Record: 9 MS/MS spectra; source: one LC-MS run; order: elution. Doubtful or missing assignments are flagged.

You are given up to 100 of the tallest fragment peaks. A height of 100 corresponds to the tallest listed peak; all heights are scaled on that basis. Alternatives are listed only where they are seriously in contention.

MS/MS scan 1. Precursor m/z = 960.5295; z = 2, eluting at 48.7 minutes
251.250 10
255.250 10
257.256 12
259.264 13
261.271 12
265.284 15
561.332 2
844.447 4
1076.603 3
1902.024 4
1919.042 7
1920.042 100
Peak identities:
1076.60	y8
561.33	b2 +[+304.2071]-QQ
844.45	b5 +PGE
1920.04	p
Sequences that fit: {"[+304.2071]-QQPGEPGGQTGQK[+304.2071]": "about even, 60%", "something else": "about even, 40%"}

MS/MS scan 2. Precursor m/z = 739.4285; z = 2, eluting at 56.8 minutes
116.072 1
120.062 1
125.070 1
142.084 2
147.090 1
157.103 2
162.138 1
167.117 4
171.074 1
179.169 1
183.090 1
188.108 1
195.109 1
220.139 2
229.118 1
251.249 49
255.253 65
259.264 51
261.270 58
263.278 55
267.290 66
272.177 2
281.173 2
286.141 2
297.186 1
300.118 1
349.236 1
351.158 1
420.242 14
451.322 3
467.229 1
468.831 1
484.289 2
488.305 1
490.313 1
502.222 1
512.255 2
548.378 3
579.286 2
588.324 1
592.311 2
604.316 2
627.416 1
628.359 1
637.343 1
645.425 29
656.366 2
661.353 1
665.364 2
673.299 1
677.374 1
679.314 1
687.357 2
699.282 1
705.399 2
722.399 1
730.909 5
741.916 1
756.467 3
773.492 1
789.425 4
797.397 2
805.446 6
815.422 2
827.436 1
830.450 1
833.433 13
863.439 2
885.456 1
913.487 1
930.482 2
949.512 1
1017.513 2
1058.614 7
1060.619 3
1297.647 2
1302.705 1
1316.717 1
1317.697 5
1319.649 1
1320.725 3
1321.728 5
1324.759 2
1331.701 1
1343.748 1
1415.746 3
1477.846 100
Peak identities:
451.32	y1 +K[+304.2071]
548.38	y2 +P
645.43	y3 +P
773.49	y4 +Q
1058.61	y7 +PST
420.24	b1 +[+304.2071]-D
604.32	b3 +PS
833.43	b5 +TQ
930.48	b6 +P
627.42	y3-H2O
756.47	y4-NH3
687.36	b4-H2O
815.42	b5-H2O
730.91	p-NH3(2+)
1477.85	p
Sequences that fit: {"[+304.2071]-DPSTQPPK[+304.2071]": "highly likely, 90%"}
Molecular formula: C53[13C]14H110N12[15N]4O20 | Explained intensity: 29%

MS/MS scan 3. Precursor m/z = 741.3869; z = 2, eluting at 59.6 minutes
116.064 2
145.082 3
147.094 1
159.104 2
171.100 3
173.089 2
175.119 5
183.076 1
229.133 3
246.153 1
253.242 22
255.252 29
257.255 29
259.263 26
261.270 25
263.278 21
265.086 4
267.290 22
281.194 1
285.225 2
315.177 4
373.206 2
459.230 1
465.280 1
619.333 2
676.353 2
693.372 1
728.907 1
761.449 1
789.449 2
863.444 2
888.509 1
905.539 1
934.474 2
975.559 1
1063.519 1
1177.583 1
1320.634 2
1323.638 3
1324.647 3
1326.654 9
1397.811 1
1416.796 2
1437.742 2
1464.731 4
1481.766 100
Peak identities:
175.12	y1 +R
246.15	y2 +A
863.44	y8
934.47	y9 +A
1063.52	y10 +E
619.33	b3 +[+304.2071]-NEA
676.35	b4 +G
789.45	b5 +I
888.51	b6 +V
975.56	b7 +S
229.13	y2-NH3
459.23	y9-NH3(2+)
761.45	a5
1481.77	p
Sequences that fit: {"[+304.2071]-NEAGIVSC[+57.0215]TAR": "highly likely, 90%"}
Molecular formula: C54[13C]7H105N17[15N]2O21S | Explained intensity: 35%

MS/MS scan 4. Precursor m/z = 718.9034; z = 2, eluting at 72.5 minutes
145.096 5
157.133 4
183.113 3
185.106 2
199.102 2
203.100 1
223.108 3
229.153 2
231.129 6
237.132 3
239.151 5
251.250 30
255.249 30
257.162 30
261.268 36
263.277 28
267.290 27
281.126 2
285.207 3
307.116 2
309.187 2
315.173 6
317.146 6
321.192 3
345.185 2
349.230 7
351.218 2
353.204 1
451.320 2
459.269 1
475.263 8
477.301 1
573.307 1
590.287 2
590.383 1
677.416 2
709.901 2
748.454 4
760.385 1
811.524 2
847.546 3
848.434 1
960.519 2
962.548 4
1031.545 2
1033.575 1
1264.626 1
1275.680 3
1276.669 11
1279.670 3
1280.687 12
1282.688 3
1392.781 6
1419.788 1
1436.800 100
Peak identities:
475.26	y4
590.29	y5 +D
345.19	y6(2+) +V
760.39	y7 +A
960.52	y9 +LS
1031.55	y10 +A
477.30	b2 +[+304.2071]-TA
590.38	b3 +L
677.42	b4 +S
748.45	b5 +A
962.55	b7 +VD
1033.58	b8 +A
709.90	p-H2O(2+)
1436.80	p
Sequences that fit: {"[+304.2071]-TALSAVDATQR": "highly likely, 90%"}
Molecular formula: C54[13C]7H106N16[15N]2O21 | Explained intensity: 31%

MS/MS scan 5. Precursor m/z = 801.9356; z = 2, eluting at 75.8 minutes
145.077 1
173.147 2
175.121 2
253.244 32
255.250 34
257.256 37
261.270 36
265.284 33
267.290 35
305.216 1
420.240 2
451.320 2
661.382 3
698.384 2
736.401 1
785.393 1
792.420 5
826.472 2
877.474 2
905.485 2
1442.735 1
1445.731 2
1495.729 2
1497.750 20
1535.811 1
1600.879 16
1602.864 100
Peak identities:
451.32	y1 +K[+304.2071]
698.38	y3 +C[+57.0215]S
420.24	b1 +[+304.2071]-D
792.42	b5
905.49	b6 +I
1602.86	p
305.22	intact tag
Sequences that fit: {"[+304.2071]-DSVEGIC[+57.0215]SK[+304.2071]": "highly likely, 90%"}
Molecular formula: C55[13C]14H117N13[15N]4O23S | Explained intensity: 30%

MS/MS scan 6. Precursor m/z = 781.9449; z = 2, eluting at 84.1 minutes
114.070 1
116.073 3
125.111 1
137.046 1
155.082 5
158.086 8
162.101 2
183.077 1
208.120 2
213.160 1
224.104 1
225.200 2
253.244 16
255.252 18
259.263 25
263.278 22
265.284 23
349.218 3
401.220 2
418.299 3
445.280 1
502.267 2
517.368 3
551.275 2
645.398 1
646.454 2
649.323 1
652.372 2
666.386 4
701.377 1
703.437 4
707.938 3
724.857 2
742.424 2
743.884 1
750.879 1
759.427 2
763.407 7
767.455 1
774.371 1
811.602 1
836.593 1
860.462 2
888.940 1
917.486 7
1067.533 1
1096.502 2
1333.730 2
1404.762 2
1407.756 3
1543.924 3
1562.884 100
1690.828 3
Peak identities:
763.41	y7
860.46	y8 +P
917.49	y9 +G
418.30	b1 +[+304.2071]-L
517.37	b2 +V
703.44	b4 +EG
1562.88	p
Sequences that fit: {"[+304.2071]-LVEGPPPPPEAR": "highly likely, 90%"}
Molecular formula: C65[13C]7H116N16[15N]2O20 | Explained intensity: 40%

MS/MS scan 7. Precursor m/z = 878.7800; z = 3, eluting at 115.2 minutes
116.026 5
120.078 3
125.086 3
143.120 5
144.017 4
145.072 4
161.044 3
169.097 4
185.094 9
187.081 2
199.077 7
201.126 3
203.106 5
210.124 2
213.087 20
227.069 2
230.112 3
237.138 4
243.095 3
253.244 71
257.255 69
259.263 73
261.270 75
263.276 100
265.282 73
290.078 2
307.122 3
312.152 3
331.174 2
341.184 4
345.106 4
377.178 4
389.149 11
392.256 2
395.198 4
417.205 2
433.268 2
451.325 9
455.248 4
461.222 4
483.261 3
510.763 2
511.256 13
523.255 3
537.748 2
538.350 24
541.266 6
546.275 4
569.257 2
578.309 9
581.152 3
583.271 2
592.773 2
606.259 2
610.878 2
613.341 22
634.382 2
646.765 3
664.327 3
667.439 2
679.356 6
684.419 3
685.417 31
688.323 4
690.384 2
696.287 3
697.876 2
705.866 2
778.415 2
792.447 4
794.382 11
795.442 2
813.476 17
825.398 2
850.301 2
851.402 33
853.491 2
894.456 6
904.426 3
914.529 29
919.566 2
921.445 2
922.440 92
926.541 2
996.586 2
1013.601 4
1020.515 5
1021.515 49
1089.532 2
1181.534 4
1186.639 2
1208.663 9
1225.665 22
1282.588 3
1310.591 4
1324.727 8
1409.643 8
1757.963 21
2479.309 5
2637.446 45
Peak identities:
451.33	y1 +K[+304.2071]
538.35	y2 +S
685.42	y3 +F
813.48	y4 +Q
914.53	y5 +T
1013.60	y6 +V
1225.67	y8 +PD
613.34	y8(2+)
1324.73	y9 +V
578.31	b3 +[+304.2071]-SGE
679.36	b4 +T
794.38	b5 +D
851.40	b6 +G
922.44	b7 +A
1021.52	b8 +V
1181.53	b9 +C[+57.0215]
1310.59	b10 +E
1409.64	b11 +V
996.59	y6-NH3
1208.66	y8-NH3
1020.52	y16-NH3(2+)
904.43	b7-H2O
1282.59	a10
312.15	VPD internal
377.18	TQF internal
389.15	VC[+57.0215]E internal
688.32	PDVTQF internal
120.08	Imm-F
Sequences that fit: {"[+304.2071]-SGETDGAVC[+57.0215]EVPDVTQFSK[+304.2071]": "almost certain, 99%"}
Molecular formula: C100[13C]14H182N24[15N]4O40S | Explained intensity: 36%

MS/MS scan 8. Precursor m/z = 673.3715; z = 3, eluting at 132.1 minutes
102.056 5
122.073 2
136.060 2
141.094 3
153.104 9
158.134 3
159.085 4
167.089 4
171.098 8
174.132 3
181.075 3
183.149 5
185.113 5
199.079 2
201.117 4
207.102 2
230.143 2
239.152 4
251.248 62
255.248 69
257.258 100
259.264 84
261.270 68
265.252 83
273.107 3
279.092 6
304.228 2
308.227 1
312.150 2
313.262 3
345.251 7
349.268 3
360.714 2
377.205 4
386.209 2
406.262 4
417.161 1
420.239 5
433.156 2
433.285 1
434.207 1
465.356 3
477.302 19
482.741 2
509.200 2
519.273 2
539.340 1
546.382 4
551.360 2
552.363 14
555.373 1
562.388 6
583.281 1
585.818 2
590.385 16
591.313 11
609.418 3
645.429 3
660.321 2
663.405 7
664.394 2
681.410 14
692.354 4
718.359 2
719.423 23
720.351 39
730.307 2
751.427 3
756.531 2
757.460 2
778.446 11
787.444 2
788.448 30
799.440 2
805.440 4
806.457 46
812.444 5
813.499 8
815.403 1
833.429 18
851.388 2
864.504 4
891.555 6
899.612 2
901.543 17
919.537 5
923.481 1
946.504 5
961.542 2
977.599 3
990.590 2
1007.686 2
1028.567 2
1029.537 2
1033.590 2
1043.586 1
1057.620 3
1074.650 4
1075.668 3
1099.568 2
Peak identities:
552.36	y2 +TK[+304.2071]
681.41	y3 +E
812.44	y4 +M
1099.57	y7 +ASE
406.26	b1 +[+304.2071]-T
477.30	b2 +A
590.39	b3 +I
719.42	b4 +E
806.46	b5 +S
919.54	b6 +I
990.59	b7 +A
663.41	y3-H2O
664.39	y3-NH3
923.48	y5-H2O
788.45	b5-H2O
901.54	b6-H2O
562.39	a3
102.06	Imm-E
Sequences that fit: {"[+304.2071]-TAIESIASEMETK[+304.2071]": "almost certain, 99%"}
Molecular formula: C74[13C]14H150N16[15N]4O30S | Explained intensity: 22%

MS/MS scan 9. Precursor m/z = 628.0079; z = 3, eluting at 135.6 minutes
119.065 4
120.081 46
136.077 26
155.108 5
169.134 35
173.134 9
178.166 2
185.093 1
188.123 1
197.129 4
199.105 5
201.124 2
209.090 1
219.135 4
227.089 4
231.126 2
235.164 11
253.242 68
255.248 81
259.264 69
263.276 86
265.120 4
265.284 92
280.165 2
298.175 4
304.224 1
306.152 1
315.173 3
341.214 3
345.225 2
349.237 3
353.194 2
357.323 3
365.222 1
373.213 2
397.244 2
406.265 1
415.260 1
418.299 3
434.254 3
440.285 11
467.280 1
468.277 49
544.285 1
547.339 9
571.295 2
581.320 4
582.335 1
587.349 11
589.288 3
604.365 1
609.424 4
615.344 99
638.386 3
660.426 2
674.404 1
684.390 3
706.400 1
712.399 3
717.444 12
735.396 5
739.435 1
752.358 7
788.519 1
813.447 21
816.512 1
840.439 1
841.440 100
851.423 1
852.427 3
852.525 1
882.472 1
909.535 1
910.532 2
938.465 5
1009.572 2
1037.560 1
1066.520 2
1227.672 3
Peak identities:
345.23	y3 +VAR
589.29	y5 +ED
752.36	y6 +Y
851.42	y7 +V
938.47	y8 +S
1066.52	y9 +Q
418.30	b1 +[+304.2071]-L
547.34	b2 +E
660.43	b3 +I
717.44	b4 +G
816.51	b5 +V
788.52	a5
136.08	Imm-Y
Sequences that fit: {"[+304.2071]-LEIGVQSVYEDVAR": "highly likely, 90%"}
Molecular formula: C77[13C]7H137N19[15N]2O27 | Explained intensity: 8%

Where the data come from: The sample originates from Cricetulus griseus. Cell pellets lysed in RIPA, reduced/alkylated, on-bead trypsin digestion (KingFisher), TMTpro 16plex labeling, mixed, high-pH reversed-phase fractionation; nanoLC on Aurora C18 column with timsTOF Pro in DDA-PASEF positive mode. Sample details: run type: fraction series; strain: CHO-K1 GS; material: cells; extract: tryptic peptides, high pH reversed-phase fraction; fraction: fraction 2. The digestion used trypsin. These spectra were measured on timsTOF Pro.